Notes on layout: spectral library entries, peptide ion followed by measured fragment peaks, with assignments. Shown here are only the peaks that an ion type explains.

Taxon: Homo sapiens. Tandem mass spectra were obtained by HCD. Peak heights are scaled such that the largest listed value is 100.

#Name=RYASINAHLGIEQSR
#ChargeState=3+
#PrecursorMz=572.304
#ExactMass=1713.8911
• mz:110.071 | I:50 | ann:imm H
• mz:136.075 | I:3 | ann:imm Y
• mz:175.118 | I:6 | ann:y1
• mz:209.103 | I:2 | ann:internal AH
• mz:251.149 | I:2 | ann:internal HL
• mz:262.150 | I:2 | ann:y2
• mz:353.186 | I:2 | ann:b6^2
• mz:388.705 | I:2 | ann:b7^2
• mz:390.208 | I:9 | ann:y3
• mz:448.718 | I:2 | ann:b8-NH3^2
• mz:457.235 | I:57 | ann:b8^2
• mz:470.254 | I:15 | ann:y8^2
• mz:478.238 | I:6 | ann:b4
• mz:513.780 | I:16 | ann:b9^2
• mz:519.254 | I:10 | ann:y4
• mz:542.290 | I:14 | ann:b10^2
• mz:566.305 | I:2 | ann:prec-H2O^3
• mz:566.627 | I:14 | ann:prec-NH3^3
• mz:591.329 | I:7 | ann:b5
• mz:598.828 | I:3 | ann:b11^2
• mz:632.335 | I:10 | ann:y5
• mz:663.349 | I:3 | ann:b12^2
• mz:677.369 | I:2 | ann:a6
• mz:688.336 | I:2 | ann:b6-NH3
• mz:689.356 | I:100 | ann:y6
• mz:705.370 | I:23 | ann:b6
• mz:748.411 | I:25 | ann:a7
• mz:776.403 | I:67 | ann:b7
• mz:802.441 | I:58 | ann:y7
• mz:913.456 | I:8 | ann:b8
• mz:939.502 | I:6 | ann:y8
END
Confidence in the match: 99%

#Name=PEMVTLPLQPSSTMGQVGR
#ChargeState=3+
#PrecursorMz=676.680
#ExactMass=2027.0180
• mz:129.103 | I:2 | ann:internal VG-CO
• mz:157.098 | I:4 | ann:internal VG
• mz:175.120 | I:3 | ann:y1
• mz:183.150 | I:10 | ann:internal LP-CO
• mz:185.093 | I:5 | ann:internal PS
• mz:199.109 | I:4 | ann:a2
• mz:211.145 | I:11 | ann:internal LP
• mz:215.140 | I:2 | ann:internal TL
• mz:227.103 | I:10 | ann:b2
• mz:232.141 | I:4 | ann:y2
• mz:242.150 | I:2 | ann:internal LQ
• mz:331.208 | I:3 | ann:y3
• mz:339.204 | I:29 | ann:internal PLQ
• mz:358.144 | I:14 | ann:b3
• mz:429.218 | I:4 | ann:a4
• mz:457.213 | I:13 | ann:b4
• mz:501.247 | I:2 | ann:y10-H2O^2
• mz:510.252 | I:28 | ann:y10^2
• mz:516.291 | I:20 | ann:y5
• mz:540.248 | I:12 | ann:b5-H2O
• mz:558.262 | I:9 | ann:b5
• mz:565.277 | I:9 | ann:y11-H2O^2
• mz:643.352 | I:7 | ann:a6
• mz:647.332 | I:11 | ann:y6
• mz:653.335 | I:22 | ann:b6-H2O
• mz:670.842 | I:3 | ann:y13-NH3^2
• mz:671.346 | I:41 | ann:b6
• mz:679.353 | I:5 | ann:y13^2
• mz:748.380 | I:10 | ann:y7
• mz:768.399 | I:4 | ann:b7
• mz:835.411 | I:16 | ann:y8
• mz:863.478 | I:3 | ann:b8-H2O
• mz:881.482 | I:5 | ann:b8
• mz:922.444 | I:16 | ann:y9
• mz:991.533 | I:3 | ann:b9-H2O
• mz:1001.487 | I:5 | ann:y10-H2O
• mz:1002.485 | I:6 | ann:y10-H2O isotope
• mz:1009.543 | I:4 | ann:b9
• mz:1019.497 | I:100 | ann:y10
• mz:1130.529 | I:5 | ann:y11-NH3
• mz:1147.555 | I:4 | ann:y11
END
Confidence in the match: 99%